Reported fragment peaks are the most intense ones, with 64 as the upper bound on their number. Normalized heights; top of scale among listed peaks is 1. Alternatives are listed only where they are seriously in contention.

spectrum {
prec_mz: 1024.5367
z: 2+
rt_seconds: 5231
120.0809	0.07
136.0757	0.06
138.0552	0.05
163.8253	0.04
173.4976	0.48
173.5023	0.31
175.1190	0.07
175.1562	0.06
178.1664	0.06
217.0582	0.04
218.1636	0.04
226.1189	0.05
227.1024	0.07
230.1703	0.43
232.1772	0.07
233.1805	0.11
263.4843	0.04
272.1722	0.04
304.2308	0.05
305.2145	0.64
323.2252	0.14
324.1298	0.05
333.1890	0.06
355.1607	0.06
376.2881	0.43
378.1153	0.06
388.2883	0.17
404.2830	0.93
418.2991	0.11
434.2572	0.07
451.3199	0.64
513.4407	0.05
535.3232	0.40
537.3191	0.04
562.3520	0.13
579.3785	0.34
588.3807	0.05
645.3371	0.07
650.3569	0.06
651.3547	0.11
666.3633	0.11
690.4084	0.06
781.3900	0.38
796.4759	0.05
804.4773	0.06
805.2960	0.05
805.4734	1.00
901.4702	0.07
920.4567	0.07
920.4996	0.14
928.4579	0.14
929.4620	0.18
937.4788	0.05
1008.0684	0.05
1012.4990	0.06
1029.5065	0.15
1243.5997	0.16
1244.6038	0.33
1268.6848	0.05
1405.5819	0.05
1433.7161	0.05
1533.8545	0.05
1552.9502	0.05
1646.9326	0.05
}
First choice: (+304.21)-VMMDFTVDPEQK(+304.21)
Confidence: confident
Elemental formula: C78[13C]14H148N16[15N]4O27S2
Precursor mass error: -1.3 ppm
Explained intensity: 58%
Cleavages seen: 10 of 11
Observed mass: 2047.059 Da
Order taken from the database: P9-E10
Explained peaks: 120.08 -> immonium F, 227.10 -> int(PE), 305.21 -> tag ion, 355.16 -> int(PEQ), 376.29 -> a1, 378.12 -> int(MMD), 404.28 -> b1, 451.32 -> y1, 535.32 -> b2, 562.35 -> y2-NH3, 579.38 -> y2, 666.36 -> b3, 690.41 -> y3-H2O, 781.39 -> b4, 805.47 -> y4, 920.50 -> y5, 928.46 -> b5, 1029.51 -> b6, 1243.60 -> b8

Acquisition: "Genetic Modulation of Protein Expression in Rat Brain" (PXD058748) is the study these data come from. Species: Rattus norvegicus. Sample details: material: whole brain. The digest was prepared with trypsin. Instrument and fragmentation method: Orbitrap Fusion, HCD.